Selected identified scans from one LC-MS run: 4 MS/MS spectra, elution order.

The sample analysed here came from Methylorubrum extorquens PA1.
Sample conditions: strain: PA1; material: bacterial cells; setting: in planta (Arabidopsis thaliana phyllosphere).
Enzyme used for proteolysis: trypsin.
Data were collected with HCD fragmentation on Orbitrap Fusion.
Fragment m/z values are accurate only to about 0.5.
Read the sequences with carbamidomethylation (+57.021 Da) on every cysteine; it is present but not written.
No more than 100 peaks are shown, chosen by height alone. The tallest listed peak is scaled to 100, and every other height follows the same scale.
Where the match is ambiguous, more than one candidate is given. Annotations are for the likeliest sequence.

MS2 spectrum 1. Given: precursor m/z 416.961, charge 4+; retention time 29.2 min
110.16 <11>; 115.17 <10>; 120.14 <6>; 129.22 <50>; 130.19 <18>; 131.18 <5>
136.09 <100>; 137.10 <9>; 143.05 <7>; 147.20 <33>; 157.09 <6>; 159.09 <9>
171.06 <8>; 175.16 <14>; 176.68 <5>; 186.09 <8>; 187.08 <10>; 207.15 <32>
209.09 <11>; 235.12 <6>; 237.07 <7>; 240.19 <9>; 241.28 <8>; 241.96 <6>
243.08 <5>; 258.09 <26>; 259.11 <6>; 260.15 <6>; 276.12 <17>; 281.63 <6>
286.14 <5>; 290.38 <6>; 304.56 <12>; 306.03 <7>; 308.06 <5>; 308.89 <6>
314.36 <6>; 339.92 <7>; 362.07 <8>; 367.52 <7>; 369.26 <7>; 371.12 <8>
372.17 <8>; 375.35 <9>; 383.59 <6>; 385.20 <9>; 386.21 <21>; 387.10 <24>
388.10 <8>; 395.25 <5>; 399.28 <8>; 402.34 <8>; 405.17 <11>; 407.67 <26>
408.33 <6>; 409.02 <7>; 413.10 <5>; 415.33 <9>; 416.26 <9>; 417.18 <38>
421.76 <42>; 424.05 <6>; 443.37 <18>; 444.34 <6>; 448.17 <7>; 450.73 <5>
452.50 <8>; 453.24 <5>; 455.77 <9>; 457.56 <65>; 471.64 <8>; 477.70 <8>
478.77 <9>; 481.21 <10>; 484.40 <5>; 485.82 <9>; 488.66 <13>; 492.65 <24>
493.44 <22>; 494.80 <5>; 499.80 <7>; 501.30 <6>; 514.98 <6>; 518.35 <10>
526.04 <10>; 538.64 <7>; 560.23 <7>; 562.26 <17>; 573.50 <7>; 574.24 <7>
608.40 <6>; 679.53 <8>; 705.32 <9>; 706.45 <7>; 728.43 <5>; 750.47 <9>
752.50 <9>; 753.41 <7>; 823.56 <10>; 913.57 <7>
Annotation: 147.20 is y1; 276.12 is y2; 405.17 is y3; 518.35 is y4; 752.50 is y6; 823.56 is y7; 481.21 is y8^2; 235.12 is b2; 705.32 is b7; 421.76 is b8^2; 913.57 is b9; 457.56 is b9^2; 492.65 is b10^2; 129.22 is y1-H2O; 258.09 is y2-H2O; 387.10 is y3-H2O; 207.15 is a2; 110.16 is imm(H); 136.09 is imm(Y); 388.10 is y3-H2O isotope
Possible peptides:
  AYGKDAVHAAYLEEK (0.99)
Modifications: none
Bond coverage: 9 of 14

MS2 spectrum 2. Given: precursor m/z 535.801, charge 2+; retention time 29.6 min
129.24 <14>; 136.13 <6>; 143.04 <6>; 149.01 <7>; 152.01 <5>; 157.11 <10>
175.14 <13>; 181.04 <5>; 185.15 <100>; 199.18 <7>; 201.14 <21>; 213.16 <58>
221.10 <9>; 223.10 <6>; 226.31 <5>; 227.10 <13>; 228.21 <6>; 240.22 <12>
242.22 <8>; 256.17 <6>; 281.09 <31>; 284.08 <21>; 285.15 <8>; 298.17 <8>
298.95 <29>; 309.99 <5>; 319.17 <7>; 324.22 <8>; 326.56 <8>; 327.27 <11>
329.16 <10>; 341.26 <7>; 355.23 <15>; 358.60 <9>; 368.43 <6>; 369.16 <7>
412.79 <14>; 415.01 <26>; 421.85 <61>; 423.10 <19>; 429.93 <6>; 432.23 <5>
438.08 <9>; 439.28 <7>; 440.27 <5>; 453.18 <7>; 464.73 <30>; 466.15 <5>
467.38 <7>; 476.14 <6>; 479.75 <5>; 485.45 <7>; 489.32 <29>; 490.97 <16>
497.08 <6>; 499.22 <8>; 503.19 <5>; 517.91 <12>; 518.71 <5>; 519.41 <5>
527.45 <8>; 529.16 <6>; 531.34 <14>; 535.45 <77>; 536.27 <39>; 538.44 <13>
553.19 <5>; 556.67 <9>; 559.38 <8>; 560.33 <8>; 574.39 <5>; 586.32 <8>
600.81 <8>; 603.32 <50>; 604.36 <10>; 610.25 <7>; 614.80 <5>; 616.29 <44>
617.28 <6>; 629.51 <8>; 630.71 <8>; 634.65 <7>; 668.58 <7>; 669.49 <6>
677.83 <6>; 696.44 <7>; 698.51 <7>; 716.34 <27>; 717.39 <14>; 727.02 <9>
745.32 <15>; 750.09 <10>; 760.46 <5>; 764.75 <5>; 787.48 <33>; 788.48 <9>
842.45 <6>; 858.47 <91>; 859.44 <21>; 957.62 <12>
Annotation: 175.14 is y1; 432.23 is y4; 489.32 is y5; 603.32 is y6; 716.34 is y7; 787.48 is y8; 858.47 is y9; 957.62 is y10; 213.16 is b2; 284.08 is b3; 355.23 is b4; 157.11 is y1-H2O; 586.32 is y6-NH3; 185.15 is a2; 256.17 is a3; 327.27 is a4; 604.36 is y6 isotope; 717.39 is y7 isotope; 788.48 is y8 isotope; 859.44 is y9 isotope
Possible peptides:
  IVAAINGAGER (0.99)
Modifications: none
Bond coverage: 8 of 10

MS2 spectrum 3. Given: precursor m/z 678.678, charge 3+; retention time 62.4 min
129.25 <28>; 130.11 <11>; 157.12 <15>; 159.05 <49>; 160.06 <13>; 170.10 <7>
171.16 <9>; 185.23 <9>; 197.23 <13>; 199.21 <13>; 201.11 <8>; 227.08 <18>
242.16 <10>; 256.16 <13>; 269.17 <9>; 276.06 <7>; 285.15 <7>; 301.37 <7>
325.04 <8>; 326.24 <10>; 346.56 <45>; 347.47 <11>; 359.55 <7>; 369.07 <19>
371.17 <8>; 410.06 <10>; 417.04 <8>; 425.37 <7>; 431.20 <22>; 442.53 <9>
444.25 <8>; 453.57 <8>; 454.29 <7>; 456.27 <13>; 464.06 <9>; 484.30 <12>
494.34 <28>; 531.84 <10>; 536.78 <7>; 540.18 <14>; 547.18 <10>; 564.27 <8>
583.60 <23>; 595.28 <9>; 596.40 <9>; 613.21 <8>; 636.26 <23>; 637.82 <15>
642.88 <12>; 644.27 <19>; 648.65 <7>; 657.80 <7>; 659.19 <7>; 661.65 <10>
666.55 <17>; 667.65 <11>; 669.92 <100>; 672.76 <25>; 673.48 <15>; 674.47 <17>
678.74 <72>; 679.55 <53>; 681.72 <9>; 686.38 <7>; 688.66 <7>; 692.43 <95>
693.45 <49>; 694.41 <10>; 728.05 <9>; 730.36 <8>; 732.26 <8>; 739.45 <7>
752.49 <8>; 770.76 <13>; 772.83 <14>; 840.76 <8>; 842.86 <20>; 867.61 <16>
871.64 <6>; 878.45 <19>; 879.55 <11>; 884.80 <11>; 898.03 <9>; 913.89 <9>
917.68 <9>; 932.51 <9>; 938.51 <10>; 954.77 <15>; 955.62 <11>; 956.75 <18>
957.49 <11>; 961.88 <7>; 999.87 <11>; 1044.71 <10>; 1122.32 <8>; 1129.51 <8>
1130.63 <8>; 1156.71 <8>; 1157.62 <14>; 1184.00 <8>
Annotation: 276.06 is y2; 494.34 is y4; 595.28 is y5; 692.43 is y6; 878.45 is y7; 242.16 is b2; 171.16 is b3^2; 454.29 is b4; 442.53 is b8^2; 954.77 is b9; 1156.71 is b11; 159.05 is imm(W); 693.45 is y6 isotope; 879.55 is y7 isotope; 955.62 is b9 isotope
Possible peptides:
  IKVIQEDGASDWPTFAEK (0.99)
Modifications: none
Bond coverage: 10 of 17

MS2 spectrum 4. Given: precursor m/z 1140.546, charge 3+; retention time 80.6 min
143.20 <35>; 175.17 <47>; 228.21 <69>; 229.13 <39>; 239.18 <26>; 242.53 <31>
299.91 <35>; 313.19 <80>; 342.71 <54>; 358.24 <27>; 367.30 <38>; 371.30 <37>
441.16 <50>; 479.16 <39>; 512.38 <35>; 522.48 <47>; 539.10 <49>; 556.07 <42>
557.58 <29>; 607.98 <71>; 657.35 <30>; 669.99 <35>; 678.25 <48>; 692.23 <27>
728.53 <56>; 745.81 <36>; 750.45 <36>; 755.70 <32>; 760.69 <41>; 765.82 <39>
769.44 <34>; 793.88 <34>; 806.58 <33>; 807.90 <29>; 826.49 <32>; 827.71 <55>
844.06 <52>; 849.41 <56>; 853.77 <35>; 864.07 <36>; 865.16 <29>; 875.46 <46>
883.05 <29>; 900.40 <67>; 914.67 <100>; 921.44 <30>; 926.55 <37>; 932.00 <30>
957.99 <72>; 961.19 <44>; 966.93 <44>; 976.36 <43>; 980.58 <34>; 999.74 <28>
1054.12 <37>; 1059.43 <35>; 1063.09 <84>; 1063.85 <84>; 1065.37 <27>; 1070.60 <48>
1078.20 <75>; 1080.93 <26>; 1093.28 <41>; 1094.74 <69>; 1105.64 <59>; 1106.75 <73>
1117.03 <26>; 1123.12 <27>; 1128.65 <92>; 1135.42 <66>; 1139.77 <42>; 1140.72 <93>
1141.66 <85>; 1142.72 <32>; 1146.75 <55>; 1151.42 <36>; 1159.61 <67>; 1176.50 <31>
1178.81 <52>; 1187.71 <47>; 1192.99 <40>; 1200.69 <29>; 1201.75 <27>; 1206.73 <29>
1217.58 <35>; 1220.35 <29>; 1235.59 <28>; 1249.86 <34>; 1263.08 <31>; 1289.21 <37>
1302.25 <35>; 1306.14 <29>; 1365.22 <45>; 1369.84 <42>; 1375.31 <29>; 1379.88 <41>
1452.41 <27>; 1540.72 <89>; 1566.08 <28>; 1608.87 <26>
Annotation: 175.17 is y1; 826.49 is y7; 807.90 is y15^2; 957.99 is y18^2; 1063.09 is y20^2; 1375.31 is y25^2; 1117.03 is y31^3; 228.21 is b3; 961.19 is b18^2; 1566.08 is b30^2; 921.44 is y8-H2O; 143.20 is a2
Possible peptides:
  AVGLTNDTSCEFPITQADLGDAM[Oxidation]GLSTVHINR (0.90)
Modifications: oxidation on M23
Bond coverage: 10 of 31